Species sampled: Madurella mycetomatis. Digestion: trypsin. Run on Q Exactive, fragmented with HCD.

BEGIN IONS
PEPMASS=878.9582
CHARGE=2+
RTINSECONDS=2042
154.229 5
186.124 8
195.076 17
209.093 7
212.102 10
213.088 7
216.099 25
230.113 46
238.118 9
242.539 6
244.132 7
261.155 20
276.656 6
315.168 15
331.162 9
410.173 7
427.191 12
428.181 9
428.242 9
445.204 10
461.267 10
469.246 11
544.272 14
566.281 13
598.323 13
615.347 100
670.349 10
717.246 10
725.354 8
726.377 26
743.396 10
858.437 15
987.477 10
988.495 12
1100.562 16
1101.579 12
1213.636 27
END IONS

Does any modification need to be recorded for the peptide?
None to report.

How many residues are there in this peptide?
Its length is 16 residues.

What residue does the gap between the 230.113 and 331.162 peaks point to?
The spacing comes out at 101.049. That corresponds to threonine (T), residue mass 101.048.

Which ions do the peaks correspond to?
261.155	y2 +NK
461.267	y4 +TV
615.347	y6 +PG
743.396	y7 +Q
858.437	y8 +D
987.477	y9 +E
1100.562	y10 +L
1213.636	y11 +L
230.113	b2 +TQ
331.162	b3 +T
445.204	b4 +N
544.272	b5 +V
244.132	y2-NH3
598.323	y6-NH3
726.377	y7-NH3
212.102	b2-H2O
213.088	b2-NH3
427.191	b4-H2O
428.181	b4-NH3
216.099	int. TN
315.168	int. TNV

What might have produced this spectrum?
TQTNVLLEDQPGTVNK
Posterior probability: 99%

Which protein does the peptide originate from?
Glycine cleavage system H protein (MMYC01_205760, A0A175W0J4), residues 114 to 129.